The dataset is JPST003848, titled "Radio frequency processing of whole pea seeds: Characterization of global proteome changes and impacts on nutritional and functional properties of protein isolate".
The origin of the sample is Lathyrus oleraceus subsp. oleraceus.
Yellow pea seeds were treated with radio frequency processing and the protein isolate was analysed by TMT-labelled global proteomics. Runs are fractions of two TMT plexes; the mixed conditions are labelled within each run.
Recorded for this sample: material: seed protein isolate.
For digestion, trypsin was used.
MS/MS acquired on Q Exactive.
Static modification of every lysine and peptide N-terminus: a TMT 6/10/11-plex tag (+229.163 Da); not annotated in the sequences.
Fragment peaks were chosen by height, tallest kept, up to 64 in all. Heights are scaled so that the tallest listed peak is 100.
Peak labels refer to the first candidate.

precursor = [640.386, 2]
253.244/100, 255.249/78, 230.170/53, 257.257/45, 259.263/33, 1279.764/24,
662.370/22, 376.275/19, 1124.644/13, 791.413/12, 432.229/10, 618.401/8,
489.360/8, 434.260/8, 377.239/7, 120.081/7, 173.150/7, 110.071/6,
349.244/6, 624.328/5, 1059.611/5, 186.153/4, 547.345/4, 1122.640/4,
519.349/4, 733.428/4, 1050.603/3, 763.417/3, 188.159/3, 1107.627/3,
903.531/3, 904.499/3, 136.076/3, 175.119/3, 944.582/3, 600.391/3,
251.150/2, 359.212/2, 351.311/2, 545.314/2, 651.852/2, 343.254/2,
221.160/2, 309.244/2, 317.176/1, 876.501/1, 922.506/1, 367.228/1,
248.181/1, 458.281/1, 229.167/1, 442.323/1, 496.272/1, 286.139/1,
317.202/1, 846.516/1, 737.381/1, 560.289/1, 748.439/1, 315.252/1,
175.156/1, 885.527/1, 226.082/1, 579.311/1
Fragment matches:
120.081: F immonium
230.170: intact tag
286.139: int(GLD)
349.244: a1
376.275: y1
377.239: b1
434.260: b2
489.360: y2
519.349: a3
547.345: b3
600.391: y3-18
618.401: y3
662.370: b4
733.428: y4
763.417: a5
791.413: b5
846.516: y5
876.501: a6
885.527: y6-18
903.531: y6
904.499: b6
1279.764: precursor
ID: FGLDELK
P(correct): 0.99
Cleavages seen: 6 of 6; Protein match: Glycolipid transfer protein 1 (KIW84_063634, A0A9D4WAK2); Protein positions: 194-200; Organism: Pisum sativum; Neutral mass: 1278.757 Da; Residues the ladder does not order: none